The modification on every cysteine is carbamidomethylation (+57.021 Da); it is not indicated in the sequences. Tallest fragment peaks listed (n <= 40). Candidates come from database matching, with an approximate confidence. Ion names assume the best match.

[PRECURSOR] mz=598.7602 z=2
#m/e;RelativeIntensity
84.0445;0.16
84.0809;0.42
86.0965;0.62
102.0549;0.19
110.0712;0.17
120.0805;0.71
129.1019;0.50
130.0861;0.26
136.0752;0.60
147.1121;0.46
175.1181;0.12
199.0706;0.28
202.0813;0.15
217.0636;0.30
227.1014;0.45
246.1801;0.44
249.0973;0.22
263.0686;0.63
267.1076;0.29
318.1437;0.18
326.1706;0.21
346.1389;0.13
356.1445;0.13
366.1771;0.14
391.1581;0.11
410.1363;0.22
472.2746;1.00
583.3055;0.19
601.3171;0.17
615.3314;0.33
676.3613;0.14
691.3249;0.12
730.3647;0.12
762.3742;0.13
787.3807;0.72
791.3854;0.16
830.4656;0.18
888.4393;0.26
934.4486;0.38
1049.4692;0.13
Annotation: imm. E-H2O = 84.0445, imm. K-NH3 = 84.0809, imm. E = 102.0549, imm. F = 120.0805, y_1-H2O = 129.1019, y_1-NH3 = 130.0861, y_1 = 147.1121, b_2-CH4SO = 199.0706, int(EP) = 227.1014, y_2 = 246.1801, b_2 = 263.0686, int(PEV) = 326.1706, b_3-CH4SO = 346.1389, int(EEP) = 356.1445, b_3 = 410.1363, y_4 = 472.2746, y_5-H2O = 583.3055, y_5 = 601.3171, y_6 = 730.3647, y_7 = 787.3807, y_8 = 934.4486, y_9 = 1049.4692
Peptide call: M[Oxidation]DFGEEPEVK (99%)
Elemental formula: C51H77N11O20S
Calculated mass: 1195.5067 Da
Mass error: -0.7 ppm
Intensity explained: 65%
Backbone bonds with an ion: 8 of 9
Neutral mass: 1195.506 Da

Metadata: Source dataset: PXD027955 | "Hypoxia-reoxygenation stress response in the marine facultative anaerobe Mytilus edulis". Taxonomy: Mytilus edulis. Sample conditions: material: digestive gland mitochondria; extract: phosphoprotein enrichment; treatment: normoxic control. The digest was prepared with trypsin. Measured on Q Exactive.